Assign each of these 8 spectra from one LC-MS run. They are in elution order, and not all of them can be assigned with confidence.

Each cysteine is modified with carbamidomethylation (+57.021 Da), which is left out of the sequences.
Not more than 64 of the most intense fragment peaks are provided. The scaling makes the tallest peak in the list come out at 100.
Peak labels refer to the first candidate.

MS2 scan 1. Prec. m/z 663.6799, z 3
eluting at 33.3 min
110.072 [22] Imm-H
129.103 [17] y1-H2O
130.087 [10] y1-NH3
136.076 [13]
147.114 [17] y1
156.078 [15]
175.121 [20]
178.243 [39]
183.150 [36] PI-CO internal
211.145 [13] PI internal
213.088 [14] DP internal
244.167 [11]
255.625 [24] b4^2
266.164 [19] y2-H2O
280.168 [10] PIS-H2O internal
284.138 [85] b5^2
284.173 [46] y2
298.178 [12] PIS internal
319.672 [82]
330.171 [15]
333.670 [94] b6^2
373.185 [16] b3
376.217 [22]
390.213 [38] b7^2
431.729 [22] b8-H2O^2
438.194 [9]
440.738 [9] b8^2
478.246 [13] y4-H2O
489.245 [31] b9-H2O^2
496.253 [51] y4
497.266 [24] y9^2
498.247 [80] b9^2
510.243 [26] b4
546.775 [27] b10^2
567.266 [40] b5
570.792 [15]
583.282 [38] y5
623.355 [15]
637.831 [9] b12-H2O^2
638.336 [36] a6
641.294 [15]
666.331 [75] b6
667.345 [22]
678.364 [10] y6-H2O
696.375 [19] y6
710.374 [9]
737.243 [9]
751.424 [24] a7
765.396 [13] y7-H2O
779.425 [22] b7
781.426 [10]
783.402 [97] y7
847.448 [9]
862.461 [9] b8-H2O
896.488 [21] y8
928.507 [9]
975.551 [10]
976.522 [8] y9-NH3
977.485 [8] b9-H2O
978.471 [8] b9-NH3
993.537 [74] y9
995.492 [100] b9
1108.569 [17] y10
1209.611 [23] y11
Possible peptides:
1) RSEHGVITDPISLSPDHK at M+1, probability 0.99

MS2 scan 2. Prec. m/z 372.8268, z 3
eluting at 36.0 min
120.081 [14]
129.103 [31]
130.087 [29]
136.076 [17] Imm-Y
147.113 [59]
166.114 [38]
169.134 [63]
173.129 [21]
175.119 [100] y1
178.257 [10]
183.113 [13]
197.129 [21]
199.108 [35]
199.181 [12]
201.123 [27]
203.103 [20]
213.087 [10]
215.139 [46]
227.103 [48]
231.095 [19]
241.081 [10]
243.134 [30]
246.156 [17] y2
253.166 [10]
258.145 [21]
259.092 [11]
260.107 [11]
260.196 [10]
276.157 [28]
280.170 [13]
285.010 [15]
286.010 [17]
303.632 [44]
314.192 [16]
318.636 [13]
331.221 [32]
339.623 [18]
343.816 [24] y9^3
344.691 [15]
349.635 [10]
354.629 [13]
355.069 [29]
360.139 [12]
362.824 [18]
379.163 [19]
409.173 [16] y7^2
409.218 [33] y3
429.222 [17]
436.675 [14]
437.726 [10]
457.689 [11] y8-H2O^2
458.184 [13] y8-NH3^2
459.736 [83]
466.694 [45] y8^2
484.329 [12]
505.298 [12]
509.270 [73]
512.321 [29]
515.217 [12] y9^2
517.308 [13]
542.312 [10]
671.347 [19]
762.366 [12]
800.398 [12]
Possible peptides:
1) SPDAALDYAR + a calcium ion in place of two protons (+37.947 Da) (site open), probability 0.90

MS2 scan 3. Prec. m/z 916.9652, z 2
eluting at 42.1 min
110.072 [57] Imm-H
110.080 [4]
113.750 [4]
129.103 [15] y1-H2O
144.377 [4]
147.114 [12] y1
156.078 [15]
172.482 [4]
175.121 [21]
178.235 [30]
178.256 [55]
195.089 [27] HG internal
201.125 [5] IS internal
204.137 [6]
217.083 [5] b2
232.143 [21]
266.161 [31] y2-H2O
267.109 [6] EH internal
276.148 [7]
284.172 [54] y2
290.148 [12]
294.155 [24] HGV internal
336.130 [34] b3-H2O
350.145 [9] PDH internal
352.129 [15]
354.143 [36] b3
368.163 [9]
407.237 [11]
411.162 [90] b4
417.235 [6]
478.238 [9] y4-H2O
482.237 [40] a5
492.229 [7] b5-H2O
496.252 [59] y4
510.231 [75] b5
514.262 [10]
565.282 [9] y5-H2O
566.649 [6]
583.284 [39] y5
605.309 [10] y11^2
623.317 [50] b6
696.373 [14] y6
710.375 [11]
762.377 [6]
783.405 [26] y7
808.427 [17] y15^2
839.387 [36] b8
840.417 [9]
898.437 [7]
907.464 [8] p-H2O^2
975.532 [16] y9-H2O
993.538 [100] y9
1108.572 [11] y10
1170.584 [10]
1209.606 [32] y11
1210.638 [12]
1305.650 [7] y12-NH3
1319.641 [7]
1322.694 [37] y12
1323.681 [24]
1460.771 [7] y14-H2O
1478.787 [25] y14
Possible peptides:
1) SEHGVITDPISLSPDHK at M+1, probability 0.99

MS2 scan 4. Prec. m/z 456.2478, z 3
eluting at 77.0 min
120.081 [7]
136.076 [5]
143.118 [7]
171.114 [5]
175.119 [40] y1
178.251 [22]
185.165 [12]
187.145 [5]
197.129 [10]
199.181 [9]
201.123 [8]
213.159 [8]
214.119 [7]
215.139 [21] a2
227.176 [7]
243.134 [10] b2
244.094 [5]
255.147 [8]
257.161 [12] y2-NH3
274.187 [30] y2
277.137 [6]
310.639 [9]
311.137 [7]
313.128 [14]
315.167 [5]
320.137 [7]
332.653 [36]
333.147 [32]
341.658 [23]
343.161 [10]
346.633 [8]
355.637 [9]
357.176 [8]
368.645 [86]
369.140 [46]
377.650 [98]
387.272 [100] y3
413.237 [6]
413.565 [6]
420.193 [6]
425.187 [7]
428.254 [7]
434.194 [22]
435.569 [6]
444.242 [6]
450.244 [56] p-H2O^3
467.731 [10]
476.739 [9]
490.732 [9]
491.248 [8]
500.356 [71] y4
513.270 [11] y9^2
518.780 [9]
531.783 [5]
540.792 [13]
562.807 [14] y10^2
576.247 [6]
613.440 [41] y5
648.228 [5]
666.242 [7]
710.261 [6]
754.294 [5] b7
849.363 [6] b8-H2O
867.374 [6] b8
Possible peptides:
1) EIVTGTDLIIVR with a calcium ion in place of two protons (+37.947 Da); the site is not settled, probability 0.90

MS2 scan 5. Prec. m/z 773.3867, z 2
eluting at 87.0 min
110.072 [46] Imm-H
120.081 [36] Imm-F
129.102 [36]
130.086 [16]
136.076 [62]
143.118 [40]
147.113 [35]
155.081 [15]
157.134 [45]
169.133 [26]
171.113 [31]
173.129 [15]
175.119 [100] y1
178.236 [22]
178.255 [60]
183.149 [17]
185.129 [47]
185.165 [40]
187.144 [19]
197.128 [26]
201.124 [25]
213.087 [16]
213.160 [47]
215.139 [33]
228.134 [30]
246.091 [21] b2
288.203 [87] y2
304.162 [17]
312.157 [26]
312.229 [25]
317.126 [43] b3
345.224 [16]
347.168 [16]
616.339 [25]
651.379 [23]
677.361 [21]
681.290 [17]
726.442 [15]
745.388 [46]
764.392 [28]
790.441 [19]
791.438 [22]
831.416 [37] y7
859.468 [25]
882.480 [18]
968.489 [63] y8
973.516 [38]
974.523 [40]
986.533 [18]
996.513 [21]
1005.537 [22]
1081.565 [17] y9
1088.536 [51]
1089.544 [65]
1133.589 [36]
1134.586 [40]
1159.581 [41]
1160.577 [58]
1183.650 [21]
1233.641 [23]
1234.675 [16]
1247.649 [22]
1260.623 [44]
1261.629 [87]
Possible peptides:
1) MNAFIHDLEADIR at M+1, probability 0.99

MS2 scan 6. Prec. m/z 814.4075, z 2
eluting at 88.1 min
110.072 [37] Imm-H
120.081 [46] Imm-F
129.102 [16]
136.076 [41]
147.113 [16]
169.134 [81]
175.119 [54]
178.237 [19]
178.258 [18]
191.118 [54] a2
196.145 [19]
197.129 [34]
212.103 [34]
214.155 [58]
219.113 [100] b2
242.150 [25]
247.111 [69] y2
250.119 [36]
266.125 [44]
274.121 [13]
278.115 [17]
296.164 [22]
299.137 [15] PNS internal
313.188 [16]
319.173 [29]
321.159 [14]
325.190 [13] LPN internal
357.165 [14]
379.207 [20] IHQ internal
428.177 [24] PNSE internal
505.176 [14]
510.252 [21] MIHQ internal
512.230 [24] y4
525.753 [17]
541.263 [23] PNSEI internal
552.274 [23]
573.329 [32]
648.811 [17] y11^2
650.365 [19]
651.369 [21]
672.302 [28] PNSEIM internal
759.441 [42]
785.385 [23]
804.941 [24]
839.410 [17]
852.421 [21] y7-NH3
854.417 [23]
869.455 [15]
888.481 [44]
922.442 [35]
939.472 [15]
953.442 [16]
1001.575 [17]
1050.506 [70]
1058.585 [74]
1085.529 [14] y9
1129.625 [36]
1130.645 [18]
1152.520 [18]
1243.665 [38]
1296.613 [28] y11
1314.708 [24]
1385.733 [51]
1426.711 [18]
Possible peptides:
1) FALPNSEIMIHQPM, probability 0.65
2) something unlisted, probability 0.35

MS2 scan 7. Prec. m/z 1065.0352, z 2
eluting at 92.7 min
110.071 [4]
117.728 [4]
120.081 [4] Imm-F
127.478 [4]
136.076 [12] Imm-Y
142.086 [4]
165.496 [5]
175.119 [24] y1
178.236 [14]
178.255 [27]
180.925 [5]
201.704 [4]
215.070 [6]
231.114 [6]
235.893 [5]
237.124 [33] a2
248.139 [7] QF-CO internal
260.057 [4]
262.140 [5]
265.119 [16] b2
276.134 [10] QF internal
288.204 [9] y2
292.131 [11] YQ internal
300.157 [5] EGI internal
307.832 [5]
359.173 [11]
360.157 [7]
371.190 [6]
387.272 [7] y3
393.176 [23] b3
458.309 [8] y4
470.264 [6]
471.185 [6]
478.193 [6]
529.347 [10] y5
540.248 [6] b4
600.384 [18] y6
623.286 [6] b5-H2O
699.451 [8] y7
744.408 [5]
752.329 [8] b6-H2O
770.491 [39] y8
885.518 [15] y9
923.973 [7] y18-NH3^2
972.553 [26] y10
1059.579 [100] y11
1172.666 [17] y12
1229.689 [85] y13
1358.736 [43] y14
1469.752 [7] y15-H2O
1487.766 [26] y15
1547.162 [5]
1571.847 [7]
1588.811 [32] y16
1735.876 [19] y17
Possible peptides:
1) TYQFTEEGISSDAVAAAVIR at M+1, probability 0.99

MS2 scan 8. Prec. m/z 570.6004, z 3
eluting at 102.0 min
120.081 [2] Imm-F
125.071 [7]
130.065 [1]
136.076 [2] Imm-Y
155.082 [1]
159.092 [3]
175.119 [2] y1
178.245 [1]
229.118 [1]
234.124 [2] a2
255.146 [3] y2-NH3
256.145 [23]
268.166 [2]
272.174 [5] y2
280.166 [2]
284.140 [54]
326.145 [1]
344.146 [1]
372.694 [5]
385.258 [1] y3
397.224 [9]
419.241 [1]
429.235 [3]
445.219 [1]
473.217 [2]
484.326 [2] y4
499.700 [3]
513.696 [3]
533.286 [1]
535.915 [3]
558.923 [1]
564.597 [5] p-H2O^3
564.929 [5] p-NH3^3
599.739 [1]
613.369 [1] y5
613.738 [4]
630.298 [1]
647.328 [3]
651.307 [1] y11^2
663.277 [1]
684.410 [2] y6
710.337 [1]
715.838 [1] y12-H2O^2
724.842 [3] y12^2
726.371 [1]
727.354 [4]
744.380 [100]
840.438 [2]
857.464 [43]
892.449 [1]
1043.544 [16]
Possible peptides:
1) NFFYSLSEAEVLPR, carrying a calcium ion in place of two protons (+37.947 Da) at an undetermined site, probability 0.40
2) something unlisted, probability 0.60

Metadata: Species sampled: Moorella thermoacetica ATCC 39073. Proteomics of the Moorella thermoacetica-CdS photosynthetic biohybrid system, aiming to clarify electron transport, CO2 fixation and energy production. Sample conditions: strain: ATCC 39073. The digest was prepared with trypsin. Mass spectrometer: Orbitrap Fusion Lumos. Fragmentation method: HCD.